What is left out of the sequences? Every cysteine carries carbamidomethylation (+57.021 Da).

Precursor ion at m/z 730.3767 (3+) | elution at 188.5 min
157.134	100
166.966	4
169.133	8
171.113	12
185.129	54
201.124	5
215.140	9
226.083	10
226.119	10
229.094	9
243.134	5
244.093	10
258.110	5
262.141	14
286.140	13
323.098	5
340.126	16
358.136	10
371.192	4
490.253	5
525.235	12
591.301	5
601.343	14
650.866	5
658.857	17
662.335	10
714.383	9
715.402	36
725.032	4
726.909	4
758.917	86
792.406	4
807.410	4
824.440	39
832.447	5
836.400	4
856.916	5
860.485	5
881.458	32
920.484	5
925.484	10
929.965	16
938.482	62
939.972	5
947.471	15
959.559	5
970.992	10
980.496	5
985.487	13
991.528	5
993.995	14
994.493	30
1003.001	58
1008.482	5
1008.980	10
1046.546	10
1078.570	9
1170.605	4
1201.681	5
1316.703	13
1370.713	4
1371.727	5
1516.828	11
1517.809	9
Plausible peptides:
1. ALENNMSLDEIVRLTS(+27.99)IDK (85%)
Mods: formylation on S16
Chemical formula: C92H157N25O34S
Calculated monoisotopic mass: 2188.1045 Da
Error: +1.7 ppm
Matched intensity: 75%
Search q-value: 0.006
Fragment assignments: 157.134 is a2 | 758.917 is y13(2+) | 938.482 is y16(2+) | 1003.001 is y17(2+) | 185.129 is b2 | 824.440 is y14(2+) | 715.402 is y12(2+) | 881.458 is y15(2+) | 994.493 is y17-NH3(2+) | 658.857 is y11(2+) | 340.126 is internal-ENN-H2O | 929.965 is y16-NH3(2+) | 601.343 is y10(2+) | 993.995 is y17-H2O(2+) | 262.141 is y2 | 1316.703 is y11 | 525.235 is b5-NH3 | 1516.828 is y13 | 226.083 is internal-EN-H2O | 244.093 is internal-EN | 358.136 is internal-ENN | 229.094 is internal-NN | 215.140 is internal-LT | 243.134 is internal-LE | 1201.681 is y10 | 860.485 is y7 | 201.124 is internal-SL | 591.301 is y5 | 959.559 is y8 | 490.253 is y4

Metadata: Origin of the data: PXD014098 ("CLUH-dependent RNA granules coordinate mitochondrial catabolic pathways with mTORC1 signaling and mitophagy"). The origin of the sample is Mus musculus. Proteolytic enzyme: trypsin. Acquisition details: instrument Q Exactive, fragmentation HCD.